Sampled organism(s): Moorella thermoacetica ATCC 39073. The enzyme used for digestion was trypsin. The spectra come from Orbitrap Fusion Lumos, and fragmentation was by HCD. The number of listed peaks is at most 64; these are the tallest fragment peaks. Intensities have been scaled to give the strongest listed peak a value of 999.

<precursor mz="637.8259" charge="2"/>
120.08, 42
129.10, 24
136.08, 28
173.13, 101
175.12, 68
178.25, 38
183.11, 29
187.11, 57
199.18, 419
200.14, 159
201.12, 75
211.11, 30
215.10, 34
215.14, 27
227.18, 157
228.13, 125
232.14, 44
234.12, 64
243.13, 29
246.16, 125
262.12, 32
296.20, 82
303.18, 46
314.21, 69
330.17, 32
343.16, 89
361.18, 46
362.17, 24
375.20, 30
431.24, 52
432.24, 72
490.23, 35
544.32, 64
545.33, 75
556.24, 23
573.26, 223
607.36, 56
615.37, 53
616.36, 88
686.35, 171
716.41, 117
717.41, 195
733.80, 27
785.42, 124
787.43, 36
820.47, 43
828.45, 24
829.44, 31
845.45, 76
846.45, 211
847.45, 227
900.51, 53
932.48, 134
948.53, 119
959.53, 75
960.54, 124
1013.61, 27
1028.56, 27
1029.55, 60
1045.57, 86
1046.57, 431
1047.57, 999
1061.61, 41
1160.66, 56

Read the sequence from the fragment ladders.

With a charge of 2+, the precursor at m/z 637.8259 amounts to 1273.637 Da as a neutral molecule.

Reading the y ions from the C-terminus, with water plus a proton (19.018) as the start:
y1 175.12: +156.10 = R
y2 246.16: +71.04 = A
y3 361.18: +115.02 = D
y5 573.26: +212.08 = a gap that could be D + P
y6 686.35: +113.09 = L/I
y7 785.42: +99.07 = V
y8 932.48: +147.06 = F
From the final y ion to the whole peptide (MH+): 342.16 = a gap that could be R + W

b ions in order from the N-terminus, measured from a proton (1.007):
b2 228.13: +227.12 = a gap that could be A + R, or L/I + N, or Q + V
b3 343.16: +115.03 = D
b4 490.23: +147.07 = F

Reading, N- to C-terminus: [227.12]DFVL[212.08]DAR (unresolved stretches are given as masses). L stands for leucine or isoleucine, which have the same mass.

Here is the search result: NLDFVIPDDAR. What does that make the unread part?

227.12 = NL (calculated 227.127)
212.08 = PD (calculated 212.080)
Peptide mass: 1273.630 Da (calculated).

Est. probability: 0.99
Assigned peaks: 120.08 imm F | 175.12 y1 | 200.14 a2 | 211.11 b2-NH3 | 228.13 b2 | 246.16 y2 | 343.16 b3 | 361.18 y3 | 362.17 int. DFV | 490.23 b4 | 556.24 y5-NH3 | 573.26 y5 | 686.35 y6 | 785.42 y7 | 932.48 y8
Looks chimeric with: IISLETALQAGR/2 at m/z 636.37, with 227.18 b2 | 232.14 y2 | 303.18 y3 | 314.21 b3 | 431.24 y4 | 544.32 y5 | 716.41 y7 | 845.45 y8 | 1045.57 y10